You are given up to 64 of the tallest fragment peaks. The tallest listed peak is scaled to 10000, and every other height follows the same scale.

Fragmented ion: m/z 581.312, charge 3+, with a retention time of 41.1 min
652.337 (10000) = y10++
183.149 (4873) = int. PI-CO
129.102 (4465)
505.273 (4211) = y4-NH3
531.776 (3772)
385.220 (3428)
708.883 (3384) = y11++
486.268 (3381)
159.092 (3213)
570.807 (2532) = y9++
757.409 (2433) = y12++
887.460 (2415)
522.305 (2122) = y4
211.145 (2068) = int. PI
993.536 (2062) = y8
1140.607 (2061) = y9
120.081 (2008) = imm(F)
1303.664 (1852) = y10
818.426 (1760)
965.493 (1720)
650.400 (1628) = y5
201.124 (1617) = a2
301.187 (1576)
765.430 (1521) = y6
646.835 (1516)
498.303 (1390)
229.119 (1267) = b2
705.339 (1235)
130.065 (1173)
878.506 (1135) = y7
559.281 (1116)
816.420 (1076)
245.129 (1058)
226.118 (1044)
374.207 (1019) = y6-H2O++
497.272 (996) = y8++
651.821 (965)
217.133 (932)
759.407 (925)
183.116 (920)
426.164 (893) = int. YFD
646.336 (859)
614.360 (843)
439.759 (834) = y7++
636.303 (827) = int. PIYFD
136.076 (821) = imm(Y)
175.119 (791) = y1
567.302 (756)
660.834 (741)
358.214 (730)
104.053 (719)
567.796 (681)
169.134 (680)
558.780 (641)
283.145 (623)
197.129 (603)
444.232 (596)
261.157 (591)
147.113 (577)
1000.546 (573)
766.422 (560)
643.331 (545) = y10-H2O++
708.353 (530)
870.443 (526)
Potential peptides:
1. LDPIYFDLDKSFIR (confidence 0.99)
Modified residues: none; Molecular formula: C83H124N18O23; Calculated mass: 1740.9087 Da; Explained intensity: 51%; Cleavages seen: 10 of 13; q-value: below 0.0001; From protein: OmpA/MotB domain protein (Celly_0087, F0RFW2); Protein positions: 534-547; Organism: Cellulophaga lytica; Residues the ladder does not order: L1-D2, S11-I13
Likely interfering peptide: RLDIKDFMNWIASDKPQNK/4 at m/z 580.55, with y1 = 147.113; y2 = 261.157; b3 = 385.220; y4 = 486.268; b4 = 498.303; y5 = 614.360; y7 = 816.420; y8 = 887.460; y9 = 1000.546

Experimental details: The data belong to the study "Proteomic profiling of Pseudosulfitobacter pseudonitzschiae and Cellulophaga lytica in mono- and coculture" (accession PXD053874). Species in the dataset: Cellulophaga lytica and Pseudosulfitobacter pseudonitzschiae. Sample details: material: cells from agar colonies; medium: RMAR agar (1.2% agar). Digestion: trypsin. Instrument: Orbitrap Exploris 480; fragmentation: HCD.